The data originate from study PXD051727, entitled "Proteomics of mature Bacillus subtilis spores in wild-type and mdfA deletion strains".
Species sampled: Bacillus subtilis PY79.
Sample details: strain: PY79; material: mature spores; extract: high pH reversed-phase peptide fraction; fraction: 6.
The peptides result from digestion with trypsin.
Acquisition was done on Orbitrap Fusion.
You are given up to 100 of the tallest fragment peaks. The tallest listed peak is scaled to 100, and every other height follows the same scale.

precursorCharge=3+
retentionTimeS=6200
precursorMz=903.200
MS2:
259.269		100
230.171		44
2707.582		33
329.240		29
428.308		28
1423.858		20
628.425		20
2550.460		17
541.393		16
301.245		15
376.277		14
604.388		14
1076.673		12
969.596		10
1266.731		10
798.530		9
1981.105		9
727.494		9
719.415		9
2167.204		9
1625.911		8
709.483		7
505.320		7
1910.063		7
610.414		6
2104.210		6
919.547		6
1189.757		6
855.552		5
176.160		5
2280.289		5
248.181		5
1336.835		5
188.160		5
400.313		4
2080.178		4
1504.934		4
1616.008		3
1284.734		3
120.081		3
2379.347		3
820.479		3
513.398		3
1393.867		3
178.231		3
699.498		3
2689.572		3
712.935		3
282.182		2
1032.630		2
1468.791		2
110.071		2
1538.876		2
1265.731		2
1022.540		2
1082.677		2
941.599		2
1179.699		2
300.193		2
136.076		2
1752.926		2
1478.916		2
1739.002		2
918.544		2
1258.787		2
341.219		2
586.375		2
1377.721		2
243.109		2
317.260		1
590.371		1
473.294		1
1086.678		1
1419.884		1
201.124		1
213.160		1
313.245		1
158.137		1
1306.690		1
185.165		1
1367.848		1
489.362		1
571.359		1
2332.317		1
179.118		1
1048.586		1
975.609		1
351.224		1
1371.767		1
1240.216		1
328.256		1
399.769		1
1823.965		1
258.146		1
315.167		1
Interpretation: [TMT6plex]-VVISVAGNISDSFIK[TMT6plex]DVEK[TMT6plex]
Confidence in the match: 99%
PTMs: a TMT 6/10/11-plex tag on the N-terminus, a TMT 6/10/11-plex tag on K15 and a TMT 6/10/11-plex tag on K19
Elemental formula: C114[13C]12H210N25[15N]3O36
Monoisotopic mass: 2706.5776 Da
Intensity explained: 67%
Bonds covered: 18 of 18
Observed mass: 2706.578 Da
Residues the ladder does not order: none
Fragment annotation: 120.081 is Imm-F; 185.165 is internal VI-CO; 201.124 is internal IS; 213.160 is internal VI; 230.171 is intact tag; 243.109 is internal AGN; 258.146 is internal SVA; 282.182 is internal VIS-H2O; 300.193 is internal VIS; 301.245 is a1; 315.167 is internal NIS; 329.240 is b1; 376.277 is y1; 400.313 is a2; 428.308 is b2; 473.294 is internal K[TMT6plex]D; 505.320 is y2; 513.398 is a3; 541.393 is b3; 586.375 is y3-H2O; 604.388 is y3; 610.414 is b4-H2O; 628.425 is b4; 699.498 is a5; 709.483 is b5-H2O; 719.415 is y4; 727.494 is b5; 798.530 is b6; 855.552 is b7; 941.599 is a8; 969.596 is b8; 1076.673 is y5; 1082.677 is b9; 1189.757 is y6; 1266.731 is b11-H2O; 1284.734 is b11; 1336.835 is y7; 1371.767 is b12; 1423.858 is y8; 1538.876 is y9; 1625.911 is y10; 1739.002 is y11; 1910.063 is y13; 1981.105 is y14; 2080.178 is y15; 2104.210 is b16; 2167.204 is y16; 2280.289 is y17; 2332.317 is b18; 2379.347 is y18; 2707.582 is parent